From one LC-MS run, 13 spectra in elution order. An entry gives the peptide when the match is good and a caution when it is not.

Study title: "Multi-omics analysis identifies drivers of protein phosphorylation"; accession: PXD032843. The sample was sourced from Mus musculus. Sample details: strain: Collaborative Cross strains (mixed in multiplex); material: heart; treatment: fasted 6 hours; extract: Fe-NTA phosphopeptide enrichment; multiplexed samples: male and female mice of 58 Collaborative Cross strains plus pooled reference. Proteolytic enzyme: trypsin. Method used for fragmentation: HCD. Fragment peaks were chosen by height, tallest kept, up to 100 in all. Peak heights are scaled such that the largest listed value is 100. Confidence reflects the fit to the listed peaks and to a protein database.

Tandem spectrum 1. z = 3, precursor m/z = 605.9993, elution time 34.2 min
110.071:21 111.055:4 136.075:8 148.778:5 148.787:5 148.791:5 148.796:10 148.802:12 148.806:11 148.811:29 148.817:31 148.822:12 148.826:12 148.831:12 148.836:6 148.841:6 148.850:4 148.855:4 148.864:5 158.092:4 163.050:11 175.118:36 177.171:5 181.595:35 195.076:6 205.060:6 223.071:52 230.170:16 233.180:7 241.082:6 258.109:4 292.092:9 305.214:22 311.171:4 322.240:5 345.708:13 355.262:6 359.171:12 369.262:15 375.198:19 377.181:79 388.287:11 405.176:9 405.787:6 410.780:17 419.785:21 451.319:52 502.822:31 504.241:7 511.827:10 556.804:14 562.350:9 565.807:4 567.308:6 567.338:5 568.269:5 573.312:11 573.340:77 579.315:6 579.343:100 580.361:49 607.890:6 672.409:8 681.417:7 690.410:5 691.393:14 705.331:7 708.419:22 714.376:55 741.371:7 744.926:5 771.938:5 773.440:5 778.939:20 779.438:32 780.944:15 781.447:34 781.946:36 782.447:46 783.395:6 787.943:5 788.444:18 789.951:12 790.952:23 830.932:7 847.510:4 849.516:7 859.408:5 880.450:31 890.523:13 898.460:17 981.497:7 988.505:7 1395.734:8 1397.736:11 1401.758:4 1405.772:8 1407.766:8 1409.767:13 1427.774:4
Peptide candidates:
* (tmtpro)-K(tmtpro)TPS(ph)PIEAER	60%
* (tmtpro)-K(tmtpro)T(ph)PSPIEAER	35%
Species: Mus musculus | Precursor neutral mass: 1814.976 Da
Peak identities (best match):
- y1-NH3, 158.09
- y1, 175.12
- tag ion, 305.21
- b1++, 369.26
- y3, 375.20
- b2-H2O++, 410.78
- b2++, 419.79
- b4-H3PO4++, 502.82
- y4, 504.24
- p-H3PO4+++, 573.34
- b6-H3PO4++, 607.89
- b7-H3PO4++, 672.41
- y6, 714.38
- y7-H3PO4, 783.40
- y8-H3PO4, 880.45
- y9-H3PO4, 981.50

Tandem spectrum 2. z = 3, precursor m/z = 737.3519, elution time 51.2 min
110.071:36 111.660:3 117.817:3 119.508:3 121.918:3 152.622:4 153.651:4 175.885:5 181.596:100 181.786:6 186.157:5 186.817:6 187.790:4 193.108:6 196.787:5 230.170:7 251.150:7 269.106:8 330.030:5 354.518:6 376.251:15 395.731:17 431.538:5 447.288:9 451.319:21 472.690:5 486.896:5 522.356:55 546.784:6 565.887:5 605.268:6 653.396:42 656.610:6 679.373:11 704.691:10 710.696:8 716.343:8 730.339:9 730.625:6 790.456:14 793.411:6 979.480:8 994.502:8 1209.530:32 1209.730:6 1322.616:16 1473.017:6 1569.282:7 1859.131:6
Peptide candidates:
* (tmtpro)-AAS(ph)YNGEDDLHMAK(tmtpro)	99%
Mods: a TMTpro tag on the N-terminus, phosphorylation on S3 and a TMTpro tag on K14 | Precursor neutral mass: 2209.034 Da | Residues whose order the peaks leave open: S3-L10
Peak identities:
- immonium H, 110.07
- int(LH), 251.15
- int(HM), 269.11
- b1, 376.25
- y4++, 395.73
- b2, 447.29
- y1, 451.32
- y2, 522.36
- y3, 653.40
- b4-H3PO4, 679.37
- p-H3PO4+++, 704.69
- b11-H3PO4++, 730.34
- y4, 790.46
- b5-H3PO4, 793.41
- b7-H3PO4, 979.48
- b9-H3PO4, 1209.53
- b10-H3PO4, 1322.62

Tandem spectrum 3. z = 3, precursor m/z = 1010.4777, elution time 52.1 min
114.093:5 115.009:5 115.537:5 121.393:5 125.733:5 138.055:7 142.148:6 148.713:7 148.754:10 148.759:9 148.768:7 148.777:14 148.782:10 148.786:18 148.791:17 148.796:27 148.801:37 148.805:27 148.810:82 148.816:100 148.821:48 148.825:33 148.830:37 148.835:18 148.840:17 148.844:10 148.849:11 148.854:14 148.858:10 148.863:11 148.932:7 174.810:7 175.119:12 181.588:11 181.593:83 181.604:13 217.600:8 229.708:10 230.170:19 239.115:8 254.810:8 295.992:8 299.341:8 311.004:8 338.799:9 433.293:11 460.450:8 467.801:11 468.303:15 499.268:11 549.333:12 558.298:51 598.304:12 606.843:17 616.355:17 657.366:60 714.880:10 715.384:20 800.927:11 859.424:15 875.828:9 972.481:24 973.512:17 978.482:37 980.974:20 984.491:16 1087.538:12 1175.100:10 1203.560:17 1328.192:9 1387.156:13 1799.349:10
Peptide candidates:
* (tmtpro)-K(tmtpro)QS(ph)YDSETAEDDISDVPGTQR	99%
Mods: a TMTpro tag on the N-terminus, a TMTpro tag on K1 and phosphorylation on S3 | Species: Mus musculus | Precursor neutral mass: 3028.411 Da | Residues whose order the peaks leave open: K1-Q2, S3-D11, D12-I13, S14-D15, P17-Q20
Peak identities:
- y1, 175.12
- b2++, 433.29
- b3-H3PO4++, 467.80
- b4-H3PO4++, 549.33
- y5, 558.30
- b5-H3PO4++, 606.84
- y6, 657.37
- b7-H3PO4++, 714.88
- b9-H3PO4++, 800.93
- y8, 859.42
- y10, 1087.54

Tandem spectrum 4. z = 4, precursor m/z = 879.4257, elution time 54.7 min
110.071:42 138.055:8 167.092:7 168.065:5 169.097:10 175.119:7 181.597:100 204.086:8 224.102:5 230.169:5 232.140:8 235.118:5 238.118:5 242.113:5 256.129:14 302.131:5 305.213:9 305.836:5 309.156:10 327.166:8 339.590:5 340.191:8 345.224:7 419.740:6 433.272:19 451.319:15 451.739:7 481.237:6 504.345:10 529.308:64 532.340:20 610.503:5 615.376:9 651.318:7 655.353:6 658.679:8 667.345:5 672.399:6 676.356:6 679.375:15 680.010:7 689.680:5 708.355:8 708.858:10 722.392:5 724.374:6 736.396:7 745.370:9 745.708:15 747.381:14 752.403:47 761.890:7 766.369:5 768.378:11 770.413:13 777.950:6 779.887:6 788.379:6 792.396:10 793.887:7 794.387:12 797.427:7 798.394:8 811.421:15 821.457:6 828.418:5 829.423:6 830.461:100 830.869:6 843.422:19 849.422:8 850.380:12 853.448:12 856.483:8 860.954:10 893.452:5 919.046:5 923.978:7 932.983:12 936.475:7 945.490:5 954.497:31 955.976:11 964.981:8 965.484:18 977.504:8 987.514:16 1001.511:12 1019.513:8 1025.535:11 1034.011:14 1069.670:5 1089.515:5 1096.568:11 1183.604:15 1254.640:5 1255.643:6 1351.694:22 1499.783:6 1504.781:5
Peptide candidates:
* (tmtpro)-QVM(ox)GPSGPGFHGNVVSGHPASAATTPGS(ph)PSLGR	95%
Mods: a TMTpro tag on the N-terminus, oxidation on M3 and phosphorylation on S28 | Species: Mus musculus | Precursor neutral mass: 3513.674 Da | Residues whose order the peaks leave open: P5-G7, P8-H11, G12-N13, V15-S16, H18-A20, S21-T25, P26-S28, P29-S30
Peak identities:
- immonium H, 110.07
- y1, 175.12
- int(GPS-H2O), 224.10
- y2, 232.14
- int(PAS-H2O), 238.12
- int(GPS), 242.11
- int(PAS), 256.13
- tag ion, 305.21
- int(PASA), 327.17
- y3, 345.22
- b1, 433.27
- a2, 504.35
- y5, 529.31
- b2, 532.34
- b3-CH4SO, 615.38
- y7-H3PO4, 655.35
- b4-CH4SO, 672.40
- y15-H3PO4++, 676.36
- b3, 679.38
- b11++, 708.36
- b11++ iso1, 708.86
- b4, 736.40
- b20+++, 745.37
- b20+++ iso1, 745.71
- y8-H3PO4, 752.40
- b13++, 793.89
- b13++ iso1, 794.39
- b14++, 843.42
- y8, 850.38
- y9-H3PO4, 853.45
- b6-CH4SO, 856.48
- b16++, 936.48
- y10-H3PO4, 954.50
- b17-H2O++, 955.98
- b17++, 964.98
- b17++ iso1, 965.48
- b7, 977.50
- y22-H3PO4++, 1001.51
- y11-H3PO4, 1025.54
- y12-H3PO4, 1096.57
- y13-H3PO4, 1183.60
- y14-H3PO4, 1254.64
- y14-H3PO4 iso1, 1255.64
- y15-H3PO4, 1351.69

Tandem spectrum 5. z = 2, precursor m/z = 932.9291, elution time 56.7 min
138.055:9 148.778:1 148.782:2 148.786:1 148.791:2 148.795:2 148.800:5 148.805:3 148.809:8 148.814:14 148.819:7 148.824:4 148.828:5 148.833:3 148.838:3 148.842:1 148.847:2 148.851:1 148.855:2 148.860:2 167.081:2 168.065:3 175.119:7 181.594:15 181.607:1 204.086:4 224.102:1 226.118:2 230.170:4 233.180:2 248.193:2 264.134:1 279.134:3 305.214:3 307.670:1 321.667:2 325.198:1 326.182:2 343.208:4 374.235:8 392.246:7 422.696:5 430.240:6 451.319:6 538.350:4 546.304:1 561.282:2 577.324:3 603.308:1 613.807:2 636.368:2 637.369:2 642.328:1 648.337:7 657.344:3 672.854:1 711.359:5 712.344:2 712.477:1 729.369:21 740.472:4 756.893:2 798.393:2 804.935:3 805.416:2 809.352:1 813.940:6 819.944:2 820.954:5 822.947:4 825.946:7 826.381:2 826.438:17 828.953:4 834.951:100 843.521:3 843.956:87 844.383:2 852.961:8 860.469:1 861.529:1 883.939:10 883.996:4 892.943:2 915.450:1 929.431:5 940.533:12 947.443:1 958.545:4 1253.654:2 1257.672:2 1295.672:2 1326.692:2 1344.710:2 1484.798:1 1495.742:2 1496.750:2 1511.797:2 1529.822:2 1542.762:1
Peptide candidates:
* (tmtpro)-S(ph)PIRMS(ph)PAMSPAR	90%
Mods: a TMTpro tag on the N-terminus, phosphorylation on S1 and phosphorylation on S6 | Species: Mus musculus | Precursor neutral mass: 1863.844 Da | Residues whose order the peaks leave open: S1-S6, P7-A8, P11-A12
Peak identities:
- y1, 175.12
- tag ion, 305.21
- y3-H2O, 325.20
- y3-NH3, 326.18
- y3, 343.21
- y4, 430.24
- y5, 561.28
- y12-H3PO4++, 648.34
- y7-H2O, 711.36
- y7-NH3, 712.34
- y7, 729.37
- b4-H3PO4, 740.47
- y8-H3PO4, 798.39
- p-H3PO4++, 883.94
- y9-H3PO4, 929.43
- y12-H3PO4, 1295.67

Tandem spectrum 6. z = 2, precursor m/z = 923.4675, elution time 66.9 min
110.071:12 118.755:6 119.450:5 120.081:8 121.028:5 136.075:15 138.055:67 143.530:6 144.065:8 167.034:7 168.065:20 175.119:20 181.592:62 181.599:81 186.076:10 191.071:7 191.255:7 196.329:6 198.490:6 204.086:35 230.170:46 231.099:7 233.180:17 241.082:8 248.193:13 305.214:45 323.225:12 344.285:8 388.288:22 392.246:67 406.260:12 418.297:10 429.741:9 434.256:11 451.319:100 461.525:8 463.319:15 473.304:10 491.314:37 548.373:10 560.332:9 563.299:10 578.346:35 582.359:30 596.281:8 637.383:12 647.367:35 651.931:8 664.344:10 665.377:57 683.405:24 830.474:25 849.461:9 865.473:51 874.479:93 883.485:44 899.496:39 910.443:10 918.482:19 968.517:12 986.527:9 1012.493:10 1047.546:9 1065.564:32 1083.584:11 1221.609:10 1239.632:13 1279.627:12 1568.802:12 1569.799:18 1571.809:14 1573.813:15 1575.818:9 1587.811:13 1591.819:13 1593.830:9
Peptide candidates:
* (tmtpro)-SVSSPSS(ph)FTMK(tmtpro)	98%
Mods: a TMTpro tag on the N-terminus, phosphorylation on S7 and a TMTpro tag on K11 | Species: Mus musculus | Precursor neutral mass: 1844.920 Da | Residues whose order the peaks leave open: P5-S6
Peak identities:
- immonium F, 120.08
- tag ion, 305.21
- b1, 392.25
- y1, 451.32
- a2, 463.32
- b2-H2O, 473.30
- b2, 491.31
- b3-H2O, 560.33
- b3, 578.35
- y2, 582.36
- a4, 637.38
- b4-H2O, 647.37
- b4, 665.38
- y3, 683.41
- y4, 830.47
- b6, 849.46
- p-H3PO4++, 874.48
- y5-H3PO4, 899.50
- b7-H3PO4, 918.48
- y6-H3PO4, 986.53
- y7-H3PO4, 1083.58

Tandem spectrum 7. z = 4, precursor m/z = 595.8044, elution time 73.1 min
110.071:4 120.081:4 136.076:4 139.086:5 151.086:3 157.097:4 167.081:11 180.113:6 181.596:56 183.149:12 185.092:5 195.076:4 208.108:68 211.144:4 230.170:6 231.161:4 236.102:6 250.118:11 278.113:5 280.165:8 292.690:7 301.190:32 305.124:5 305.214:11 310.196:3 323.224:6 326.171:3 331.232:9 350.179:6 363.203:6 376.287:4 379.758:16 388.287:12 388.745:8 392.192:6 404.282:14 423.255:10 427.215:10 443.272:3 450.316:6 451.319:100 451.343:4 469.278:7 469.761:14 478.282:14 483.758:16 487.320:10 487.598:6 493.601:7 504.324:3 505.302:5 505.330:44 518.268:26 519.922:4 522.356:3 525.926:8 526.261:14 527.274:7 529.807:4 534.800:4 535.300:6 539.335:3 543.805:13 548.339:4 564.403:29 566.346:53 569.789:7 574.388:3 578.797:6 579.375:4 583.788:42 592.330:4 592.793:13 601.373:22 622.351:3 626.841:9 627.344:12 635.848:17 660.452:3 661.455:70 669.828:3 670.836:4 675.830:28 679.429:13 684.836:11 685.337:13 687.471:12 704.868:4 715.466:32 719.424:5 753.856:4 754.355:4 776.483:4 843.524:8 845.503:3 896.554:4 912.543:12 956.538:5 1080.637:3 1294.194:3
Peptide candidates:
* (tmtpro)-RAS(ph)PGLSMPSSS(ph)PPIK(tmtpro)	80%
* (tmtpro)-RAS(ph)PGLSMPSS(ph)SPPIK(tmtpro)	10%
* (tmtpro)-RAS(ph)PGLSMPS(ph)SSPPIK(tmtpro)	5%
Species: Mus musculus | Precursor neutral mass: 2379.188 Da
Peak identities (best match):
- int(PS-CO), 157.10
- int(PS-H2O), 167.08
- int(PI-CO), 183.15
- int(PS), 185.09
- int(PI), 211.14
- b1++, 231.16
- b3-H3PO4++, 301.19
- tag ion, 305.21
- y3++, 331.23
- b3++, 350.18
- y4++, 379.76
- b5++, 427.22
- y1, 451.32
- b7-H3PO4++, 478.28
- b6++, 483.76
- b7-H2O++, 518.27
- b7++, 527.27
- b8-H3PO4++, 543.81
- y2, 564.40
- b8-H2O++, 583.79
- b9-H3PO4++, 592.33
- b8++, 592.79
- b3-H3PO4, 601.37
- b10-H3PO4++, 635.85
- y3, 661.46
- b10-H2O++, 675.83
- b10++, 684.84
- b10++ iso1, 685.34

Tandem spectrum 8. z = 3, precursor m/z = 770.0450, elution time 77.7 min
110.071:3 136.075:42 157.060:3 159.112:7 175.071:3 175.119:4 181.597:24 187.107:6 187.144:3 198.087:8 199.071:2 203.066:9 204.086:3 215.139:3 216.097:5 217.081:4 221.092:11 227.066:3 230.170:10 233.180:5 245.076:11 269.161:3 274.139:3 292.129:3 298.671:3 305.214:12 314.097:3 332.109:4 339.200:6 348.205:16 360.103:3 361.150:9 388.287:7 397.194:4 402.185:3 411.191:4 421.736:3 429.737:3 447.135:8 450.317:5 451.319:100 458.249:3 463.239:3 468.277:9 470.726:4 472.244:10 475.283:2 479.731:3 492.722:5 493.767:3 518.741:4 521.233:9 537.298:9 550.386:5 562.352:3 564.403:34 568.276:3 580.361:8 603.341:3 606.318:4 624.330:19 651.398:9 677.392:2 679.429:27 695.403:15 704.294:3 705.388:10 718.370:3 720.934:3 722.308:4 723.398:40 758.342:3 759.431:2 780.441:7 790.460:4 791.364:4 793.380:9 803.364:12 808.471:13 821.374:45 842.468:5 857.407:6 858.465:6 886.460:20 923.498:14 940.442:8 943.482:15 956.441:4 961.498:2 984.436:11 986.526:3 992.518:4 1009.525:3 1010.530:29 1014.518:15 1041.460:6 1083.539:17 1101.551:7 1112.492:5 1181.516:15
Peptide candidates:
* (tmtpro)-YS(ph)SVYGASVSDEDLK(tmtpro)	95%
Mods: a TMTpro tag on the N-terminus, phosphorylation on S2 and a TMTpro tag on K15 | Species: Mus musculus | Precursor neutral mass: 2307.113 Da | Residues whose order the peaks leave open: S2-S3, S8-V9
Peak identities:
- immonium Y, 136.08
- int(SV-CO), 159.11
- int(SD-CO), 175.07
- int(SV), 187.11
- int(GAS-H2O), 198.09
- int(SD), 203.07
- int(GAS), 216.10
- int(DE-CO), 217.08
- int(YG), 221.09
- int(DE-H2O), 227.07
- int(DE), 245.08
- int(SVS), 274.14
- int(YGA), 292.13
- tag ion, 305.21
- int(SDE-H2O), 314.10
- int(SDE), 332.11
- int(DED), 360.10
- int(SDED), 447.14
- y1, 451.32
- b1, 468.28
- b2-H3PO4, 537.30
- y2, 564.40
- b3-H3PO4, 624.33
- y3, 679.43
- b3-H2O, 704.29
- b3, 722.31
- b4-H3PO4, 723.40
- y4-H2O, 790.46
- a4, 793.38
- b4-H2O, 803.36
- y4, 808.47
- b4, 821.37
- b5-H3PO4, 886.46
- y5, 923.50
- b6-H3PO4, 943.48
- a5, 956.44
- b5, 984.44
- y6-H2O, 992.52
- y6, 1010.53
- b7-H3PO4, 1014.52
- b6, 1041.46
- b8-H3PO4, 1101.55
- b7, 1112.49
- b8-H2O, 1181.52

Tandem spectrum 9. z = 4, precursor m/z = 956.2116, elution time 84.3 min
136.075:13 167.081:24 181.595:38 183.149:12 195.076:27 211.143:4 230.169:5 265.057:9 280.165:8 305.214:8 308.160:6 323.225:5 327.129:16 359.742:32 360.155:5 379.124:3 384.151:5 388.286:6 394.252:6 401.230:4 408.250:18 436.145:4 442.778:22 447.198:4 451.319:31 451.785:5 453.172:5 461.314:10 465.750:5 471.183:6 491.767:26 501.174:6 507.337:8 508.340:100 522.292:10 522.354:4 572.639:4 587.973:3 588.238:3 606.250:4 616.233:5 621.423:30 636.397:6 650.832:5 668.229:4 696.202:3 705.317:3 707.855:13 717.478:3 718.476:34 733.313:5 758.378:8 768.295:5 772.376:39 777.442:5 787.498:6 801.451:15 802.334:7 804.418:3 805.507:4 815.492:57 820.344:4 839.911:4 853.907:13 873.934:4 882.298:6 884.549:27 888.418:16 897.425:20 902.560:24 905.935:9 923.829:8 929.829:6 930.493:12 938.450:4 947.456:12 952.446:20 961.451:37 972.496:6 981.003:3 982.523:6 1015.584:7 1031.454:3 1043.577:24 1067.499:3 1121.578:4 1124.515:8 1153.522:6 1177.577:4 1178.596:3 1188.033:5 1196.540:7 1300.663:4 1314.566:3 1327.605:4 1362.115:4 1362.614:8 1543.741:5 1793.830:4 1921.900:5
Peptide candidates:
* (tmtpro)-RPQDELPC(cam)NEYSQPGGDGSYVSVPS(ph)PLGK(tmtpro)	95%
Mods: a TMTpro tag on the N-terminus, carbamidomethylation on C8, phosphorylation on S25 and a TMTpro tag on K29 | Species: Mus musculus | Precursor neutral mass: 3820.817 Da | Residues whose order the peaks leave open: P2-D4, P7-C8, P14-G15, G16-D17, G18-S19, Y20-V21, S22-V23, P24-S25
Peak identities:
- immonium Y, 136.08
- int(LP-CO), 183.15
- int(LP), 211.14
- int(PS(ph)), 265.06
- tag ion, 305.21
- int(PGGD), 327.13
- y4++, 359.74
- int(PGGDG), 384.15
- y5-H3PO4++, 394.25
- b4++, 401.23
- y6-H3PO4++, 442.78
- y1, 451.32
- b1, 461.31
- b5++, 465.75
- int(PGGDGS), 471.18
- y6++, 491.77
- int(PC(cam)NE), 501.17
- y2, 508.34
- b6++, 522.29
- y3, 621.42
- b8++, 650.83
- b9++, 707.86
- y4, 718.48
- b10++, 772.38
- y5-H3PO4, 787.50
- b4, 801.45
- b11++, 853.91
- y14++, 873.93
- y6-H3PO4, 884.55
- b12-H2O++, 888.42
- b12++, 897.43
- b5, 930.49
- b13-H2O++, 952.45
- b13++, 961.45
- y6, 982.52
- a6, 1015.58
- b6, 1043.58
- b17++, 1124.52
- b19-NH3++, 1188.03
- b19++, 1196.54
- b8, 1300.66
- b21++, 1327.61
- b22-H2O++, 1362.12
- b22-NH3++, 1362.61
- b10, 1543.74
- b12, 1793.83
- b13, 1921.90

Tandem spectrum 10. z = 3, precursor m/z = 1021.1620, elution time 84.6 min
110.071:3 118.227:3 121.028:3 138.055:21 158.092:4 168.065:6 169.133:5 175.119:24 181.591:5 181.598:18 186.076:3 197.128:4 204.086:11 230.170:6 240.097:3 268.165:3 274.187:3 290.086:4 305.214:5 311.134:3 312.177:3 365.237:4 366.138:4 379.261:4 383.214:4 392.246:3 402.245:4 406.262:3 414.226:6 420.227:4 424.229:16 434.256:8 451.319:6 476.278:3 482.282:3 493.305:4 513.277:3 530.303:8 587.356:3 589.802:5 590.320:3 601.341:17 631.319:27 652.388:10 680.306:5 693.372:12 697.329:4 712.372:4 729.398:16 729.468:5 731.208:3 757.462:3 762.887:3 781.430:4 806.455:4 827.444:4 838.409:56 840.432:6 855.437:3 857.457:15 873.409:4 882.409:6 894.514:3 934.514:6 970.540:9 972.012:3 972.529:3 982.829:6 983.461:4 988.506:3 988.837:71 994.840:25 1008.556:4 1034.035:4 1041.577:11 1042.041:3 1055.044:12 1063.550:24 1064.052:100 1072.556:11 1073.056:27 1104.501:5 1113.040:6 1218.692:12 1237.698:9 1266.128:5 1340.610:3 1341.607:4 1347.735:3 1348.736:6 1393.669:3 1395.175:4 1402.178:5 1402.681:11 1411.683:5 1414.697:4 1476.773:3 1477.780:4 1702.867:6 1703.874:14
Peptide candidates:
* (tmtpro)-ETTSDPSRT(ph)PEEEPLNLEGLVAHR	95%
Mods: a TMTpro tag on the N-terminus and phosphorylation on T9 | Species: Mus musculus | Precursor neutral mass: 3060.464 Da | Residues whose order the peaks leave open: T2-D5, P6-R8, P10-E11, P14-L15, G19-L20
Peak identities:
- immonium H, 110.07
- y1-NH3, 158.09
- y1, 175.12
- tag ion, 305.21
- y2, 312.18
- y3, 383.21
- a1, 406.26
- b1, 434.26
- y4, 482.28
- b8++, 589.80
- y11-NH3++, 601.34
- b9-H3PO4++, 631.32
- y6, 652.39
- b9++, 680.31
- y7, 781.43
- b5, 838.41
- b13-H3PO4++, 873.41
- y8, 894.51
- p-H3PO4+++, 988.51
- y9, 1008.56
- y19-H3PO4++, 1063.55
- y11, 1218.69
- b9-H2O, 1341.61
- y12, 1347.74
- y13, 1476.77
- y13 iso1, 1477.78
- y15, 1702.87

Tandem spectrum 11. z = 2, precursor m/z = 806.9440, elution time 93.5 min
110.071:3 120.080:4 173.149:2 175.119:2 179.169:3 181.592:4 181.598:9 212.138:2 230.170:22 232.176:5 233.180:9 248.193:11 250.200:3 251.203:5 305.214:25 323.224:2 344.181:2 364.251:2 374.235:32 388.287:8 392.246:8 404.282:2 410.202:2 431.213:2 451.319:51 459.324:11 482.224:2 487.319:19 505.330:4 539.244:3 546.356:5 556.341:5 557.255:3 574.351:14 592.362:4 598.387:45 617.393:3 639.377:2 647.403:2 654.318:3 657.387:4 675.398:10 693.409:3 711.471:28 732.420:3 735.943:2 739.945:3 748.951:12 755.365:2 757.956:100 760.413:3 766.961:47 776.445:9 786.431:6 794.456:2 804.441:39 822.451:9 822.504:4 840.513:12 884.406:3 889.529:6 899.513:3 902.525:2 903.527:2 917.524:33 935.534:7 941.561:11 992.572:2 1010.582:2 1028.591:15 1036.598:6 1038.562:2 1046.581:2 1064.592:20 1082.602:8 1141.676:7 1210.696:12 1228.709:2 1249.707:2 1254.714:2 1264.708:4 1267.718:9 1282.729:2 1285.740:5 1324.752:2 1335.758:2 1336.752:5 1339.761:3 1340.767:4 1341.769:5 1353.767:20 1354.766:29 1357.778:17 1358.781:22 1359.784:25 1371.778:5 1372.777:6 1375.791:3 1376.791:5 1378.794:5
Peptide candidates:
* (tmtpro)-S(ph)LSTELFK(tmtpro)	50%
* (tmtpro)-S(ph)LSTEIFK(tmtpro)	50%
Precursor neutral mass: 1611.873 Da
Peak identities (best match):
- immonium F, 120.08
- tag ion, 305.21
- int(TEL), 344.18
- int(LSTE), 431.21
- y1, 451.32
- b2-H3PO4, 487.32
- b3-H3PO4, 574.35
- y2, 598.39
- b3-H2O, 654.32
- b4-H3PO4, 675.40
- y3, 711.47
- b4-H2O, 755.37
- p-H3PO4++, 757.96
- b5-H3PO4, 804.44
- y4-H2O, 822.50
- y4, 840.51
- b5-H2O, 884.41
- b6-H3PO4, 917.52
- y5, 941.56
- y6-H2O, 1010.58
- y6, 1028.59
- b7-H3PO4, 1064.59
- y7, 1141.68

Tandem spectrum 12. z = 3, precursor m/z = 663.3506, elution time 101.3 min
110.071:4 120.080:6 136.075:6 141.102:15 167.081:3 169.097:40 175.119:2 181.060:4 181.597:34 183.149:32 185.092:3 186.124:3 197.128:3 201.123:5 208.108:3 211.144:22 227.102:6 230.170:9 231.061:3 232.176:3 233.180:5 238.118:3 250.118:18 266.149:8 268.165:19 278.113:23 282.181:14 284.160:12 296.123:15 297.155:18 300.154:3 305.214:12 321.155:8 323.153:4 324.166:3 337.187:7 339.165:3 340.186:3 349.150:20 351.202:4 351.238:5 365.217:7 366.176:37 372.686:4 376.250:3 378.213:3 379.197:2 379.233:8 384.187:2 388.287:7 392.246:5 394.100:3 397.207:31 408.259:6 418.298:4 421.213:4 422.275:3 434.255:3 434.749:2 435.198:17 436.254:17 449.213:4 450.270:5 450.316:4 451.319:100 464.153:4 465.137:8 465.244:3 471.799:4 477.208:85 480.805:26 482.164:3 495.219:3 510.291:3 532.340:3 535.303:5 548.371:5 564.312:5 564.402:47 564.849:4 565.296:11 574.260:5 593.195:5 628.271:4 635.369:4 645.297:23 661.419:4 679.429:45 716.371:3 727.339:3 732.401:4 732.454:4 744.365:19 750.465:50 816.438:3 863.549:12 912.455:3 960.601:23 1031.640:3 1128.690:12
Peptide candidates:
* (ac)-SS(ph)PAQPAVPAPLADLK(tmtpro)	95%
* (ac)-S(ph)SPAQPAVPAPLADLK(tmtpro)	5%
Mods: acetylation on the N-terminus, phosphorylation on S2 and a TMTpro tag on K16 | Species: Mus musculus | Precursor neutral mass: 1987.030 Da | Residues whose order the peaks leave open: S1-P3, P6-V8
Peak identities (best match):
- int(PAP), 266.15
- int(PAV), 268.17
- int(APL), 282.18
- b3-H3PO4, 296.12
- int(PAQ), 297.16
- int(LAD), 300.15
- tag ion, 305.21
- int(PAVP), 365.22
- int(PAPL), 379.23
- b3, 394.10
- int(PLAD), 397.21
- int(PAVPA), 436.25
- int(PAPLA), 450.27
- y1, 451.32
- int(S(ph)PAQ), 464.15
- b4, 465.14
- int(PAQPA), 465.24
- y6-H2O++, 471.80
- y6++, 480.81
- b5-H3PO4, 495.22
- int(PLADL), 510.29
- int(PAQPAV), 564.31
- y2, 564.40
- y8++, 564.85
- int(PAPLAD), 565.30
- b5, 593.20
- y3-H2O, 661.42
- y3, 679.43
- y4-H2O, 732.45
- y4, 750.47
- y5, 863.55
- y6, 960.60
- y7, 1031.64
- y8, 1128.69

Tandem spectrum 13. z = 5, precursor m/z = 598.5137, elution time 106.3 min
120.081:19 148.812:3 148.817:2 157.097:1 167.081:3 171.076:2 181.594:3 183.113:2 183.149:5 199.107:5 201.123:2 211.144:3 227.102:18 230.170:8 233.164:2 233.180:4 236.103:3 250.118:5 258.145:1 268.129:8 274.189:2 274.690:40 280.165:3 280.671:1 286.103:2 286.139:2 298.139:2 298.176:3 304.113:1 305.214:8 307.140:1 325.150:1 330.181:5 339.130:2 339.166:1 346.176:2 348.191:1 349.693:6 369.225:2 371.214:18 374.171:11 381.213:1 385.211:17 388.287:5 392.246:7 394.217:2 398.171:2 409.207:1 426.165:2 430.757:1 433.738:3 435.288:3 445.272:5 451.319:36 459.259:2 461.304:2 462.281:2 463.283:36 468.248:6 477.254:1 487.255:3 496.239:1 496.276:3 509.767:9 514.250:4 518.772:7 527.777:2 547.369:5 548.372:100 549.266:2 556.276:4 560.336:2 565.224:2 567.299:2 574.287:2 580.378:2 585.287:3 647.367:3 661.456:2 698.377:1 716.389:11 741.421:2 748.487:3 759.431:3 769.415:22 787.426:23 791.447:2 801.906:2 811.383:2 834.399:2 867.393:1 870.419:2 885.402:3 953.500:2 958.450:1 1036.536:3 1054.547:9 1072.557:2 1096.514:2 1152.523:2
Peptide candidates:
* (tmtpro)-SAPSS(ph)APSTPLSTDAPEFLSIPK(tmtpro)	90%
* (tmtpro)-SAPS(ph)SAPSTPLSTDAPEFLSIPK(tmtpro)	10%
Mods: a TMTpro tag on the N-terminus, phosphorylation on S5 and a TMTpro tag on K23 | Species: Mus musculus | Precursor neutral mass: 2987.532 Da | Residues whose order the peaks leave open: S5-A6, P7-L19
Peak identities (best match):
- immonium F, 120.08
- int(LS-H2O), 183.11
- int(PL-CO), 183.15
- int(TP), 199.11
- int(LS), 201.12
- int(PL), 211.14
- int(PE), 227.10
- int(PST-H2O), 268.13
- y2++, 274.69
- int(PLS-H2O), 280.17
- int(STD-H2O), 286.10
- int(PST), 286.14
- int(APE), 298.14
- int(PLS), 298.18
- int(STD), 304.11
- tag ion, 305.21
- int(FLS-H2O), 330.18
- int(FLS), 348.19
- int(PEF), 374.17
- b1, 392.25
- a2, 435.29
- b2-H2O, 445.27
- y1, 451.32
- b2, 463.28
- int(PEFL), 487.26
- int(PSTPL), 496.28
- int(PLSTD), 514.25
- y2, 548.37
- b3, 560.34
- int(PEFLS), 574.29
- int(PLSTDA), 585.29
- b4, 647.37
- y3, 661.46
- b5-H3PO4, 716.39
- y4, 748.49
- b6-H3PO4, 787.43
- b6-H2O, 867.39
- b6, 885.40
- b9-H3PO4, 1072.56
- b9-H2O, 1152.52